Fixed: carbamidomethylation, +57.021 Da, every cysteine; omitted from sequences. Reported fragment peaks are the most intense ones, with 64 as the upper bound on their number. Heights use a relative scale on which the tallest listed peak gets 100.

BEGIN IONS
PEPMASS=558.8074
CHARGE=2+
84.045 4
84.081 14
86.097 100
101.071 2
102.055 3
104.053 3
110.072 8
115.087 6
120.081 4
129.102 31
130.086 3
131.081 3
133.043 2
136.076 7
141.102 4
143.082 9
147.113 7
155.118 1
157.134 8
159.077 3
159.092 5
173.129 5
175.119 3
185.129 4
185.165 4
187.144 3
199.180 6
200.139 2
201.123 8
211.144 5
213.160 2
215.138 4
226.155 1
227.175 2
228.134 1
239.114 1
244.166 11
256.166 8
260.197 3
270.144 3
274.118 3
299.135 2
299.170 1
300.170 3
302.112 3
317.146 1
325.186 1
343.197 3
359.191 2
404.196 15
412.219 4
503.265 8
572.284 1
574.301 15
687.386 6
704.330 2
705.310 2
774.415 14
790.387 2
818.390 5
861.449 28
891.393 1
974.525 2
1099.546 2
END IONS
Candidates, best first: {"AAISSLAVCPK": "99%"}
Mods: only the fixed ones
Monoisotopic mass: 1115.6009 Da
Taxon: Nematostella vectensis
Measured neutral mass: 1115.600 Da
Specificity: one end was not made by the enzyme
Order taken from the database: none
Peak identities: 147.113 (y1) | 244.166 (y2) | 404.196 (y3) | 503.265 (y4) | 574.301 (y5) | 687.386 (y6) | 774.415 (y7) | 861.449 (y8) | 974.525 (y9) | 143.082 (b2) | 256.166 (b3) | 343.197 (b4) | 129.102 (y1-H2O) | 130.086 (y1-NH3) | 226.155 (y2-H2O) | 325.186 (b4-H2O) | 412.219 (b5-H2O) | 115.087 (a2) | 157.134 (int. AI-CO) | 173.129 (int. IS-CO) | 185.129 (int. AI) | 201.123 (int. IS) | 359.191 (int. AISS) | 84.081 (imm. K-NH3) | 86.097 (imm. L/I) | 133.043 (imm. C(cam))

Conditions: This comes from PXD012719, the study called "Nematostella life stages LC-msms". The sample under study is from Nematostella vectensis. Cleaved with trypsin. Tandem mass spectra were obtained on Q Exactive. The peak lists were processed by MaxQuant, which moves fragments of known charge to their 1+ m/z.